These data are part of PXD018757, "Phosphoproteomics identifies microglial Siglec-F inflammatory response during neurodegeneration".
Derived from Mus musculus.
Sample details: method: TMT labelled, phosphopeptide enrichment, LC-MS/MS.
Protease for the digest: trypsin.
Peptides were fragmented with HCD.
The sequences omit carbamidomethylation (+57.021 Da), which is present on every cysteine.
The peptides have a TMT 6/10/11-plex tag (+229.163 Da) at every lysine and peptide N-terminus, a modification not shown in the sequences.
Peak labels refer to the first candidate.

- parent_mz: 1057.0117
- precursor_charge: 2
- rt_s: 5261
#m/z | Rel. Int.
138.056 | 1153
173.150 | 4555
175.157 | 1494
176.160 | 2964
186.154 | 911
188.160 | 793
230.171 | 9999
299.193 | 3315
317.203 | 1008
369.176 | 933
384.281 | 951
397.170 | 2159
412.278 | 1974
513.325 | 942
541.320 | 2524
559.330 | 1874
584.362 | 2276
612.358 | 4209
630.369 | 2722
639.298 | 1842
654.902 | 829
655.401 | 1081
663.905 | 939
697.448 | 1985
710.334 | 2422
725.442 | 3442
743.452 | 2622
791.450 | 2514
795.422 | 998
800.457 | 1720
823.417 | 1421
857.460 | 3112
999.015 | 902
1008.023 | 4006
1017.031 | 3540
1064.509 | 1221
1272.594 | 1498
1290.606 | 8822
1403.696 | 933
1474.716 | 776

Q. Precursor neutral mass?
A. First m/z − 1.00728, then × 2: 2112.009 Da.

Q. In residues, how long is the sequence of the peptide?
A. 15 amino acid residues.

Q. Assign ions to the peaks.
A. 1064.51 [y8] | 1290.61 [y10] | 1403.70 [y11] | 1474.72 [y12] | 397.17 [b1] | 639.30 [b3] | 710.33 [b4] | 823.42 [b5] | 1272.59 [y10-H2O] | 412.28 [b2-H3PO4] | 541.32 [b3-H3PO4] | 612.36 [b4-H3PO4] | 725.44 [b5-H3PO4] | 654.90 [b8-H3PO4²⁺] | 791.45 [b11-H3PO4²⁺] | 369.18 [a1] | 795.42 [a5] | 1008.02 [precursor-H3PO4²⁺] | 584.36 [PEK internal] | 655.40 [PEKA internal] | 697.45 [IPEK internal] | 857.46 [PEKASD internal] | 230.17 [intact tag]

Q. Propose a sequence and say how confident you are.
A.
#1 S[Phospho]LEAIPEKASDENGD - 99%

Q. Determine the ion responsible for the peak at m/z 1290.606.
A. That peak, m/z 1290.606, is y10: the last 10 residues (PEKASDENGD), charge 1+.

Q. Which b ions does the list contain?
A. b1, b3, b4 and b5.